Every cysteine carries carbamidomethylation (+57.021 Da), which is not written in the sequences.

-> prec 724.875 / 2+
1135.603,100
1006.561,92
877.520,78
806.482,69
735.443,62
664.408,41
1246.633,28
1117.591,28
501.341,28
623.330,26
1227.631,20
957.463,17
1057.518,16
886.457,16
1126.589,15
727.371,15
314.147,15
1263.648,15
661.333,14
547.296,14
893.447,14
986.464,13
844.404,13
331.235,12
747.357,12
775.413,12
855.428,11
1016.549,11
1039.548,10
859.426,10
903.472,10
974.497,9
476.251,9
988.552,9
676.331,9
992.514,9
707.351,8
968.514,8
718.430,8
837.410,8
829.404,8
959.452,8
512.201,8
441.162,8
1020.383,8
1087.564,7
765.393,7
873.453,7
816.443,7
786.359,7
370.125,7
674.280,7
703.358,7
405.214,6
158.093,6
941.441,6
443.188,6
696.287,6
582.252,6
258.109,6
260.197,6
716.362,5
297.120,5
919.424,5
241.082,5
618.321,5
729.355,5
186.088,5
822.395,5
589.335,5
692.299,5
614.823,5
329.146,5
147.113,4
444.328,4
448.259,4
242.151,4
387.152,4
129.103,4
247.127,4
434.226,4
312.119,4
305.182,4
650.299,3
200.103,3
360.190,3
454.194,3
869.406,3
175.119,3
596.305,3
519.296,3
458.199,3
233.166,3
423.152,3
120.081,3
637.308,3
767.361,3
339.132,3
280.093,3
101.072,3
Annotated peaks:
y11 1135.603
y10 1006.561
y9 877.520
y8 806.482
y7 735.443
y6 664.408
y12-NH3 1246.633
y11-H2O 1117.591
y5 501.341
y12-H2O++ 623.330
b3 314.147
y3 331.235
y10-H2O 988.552
int AYGL 405.214
a2 158.093
b4 443.188
int QE 258.109
y2 260.197
prec-NH3++ 716.362
b3-NH3 297.120
b2 186.088
int AQE 329.146
y1 147.113
int GLA 242.151
int QEE 387.152
y1-H2O 129.103
int AQ 200.103
imm Q 101.072
Call: NAQEEAAAYGLALK, very strong
Modified residues: none
Chemical formula: C63H101N17O22
Theoretical neutral mass: 1447.7307 Da
Explained intensity: 55%
Bonds covered: 11 of 13
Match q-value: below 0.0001
Order taken from the database: N1-A2, G10-L11

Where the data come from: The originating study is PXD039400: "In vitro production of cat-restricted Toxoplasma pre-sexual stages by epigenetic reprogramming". Species in the dataset: Homo sapiens and Toxoplasma gondii RH. The sample: strain: RH AP2XII-1 mAID / AP2XI-2 mAID; material: infected human foreskin fibroblast cells; genotype: AP2XII-1 and AP2XI-2 conditional double knockdown (auxin-inducible degron); treatment: indole-3-acetic acid (AP2 depletion); time: 48 h; medium: DMEM with 10% fetal bovine serum. For digestion, trypsin was used. The peptides were measured on Q Exactive HF.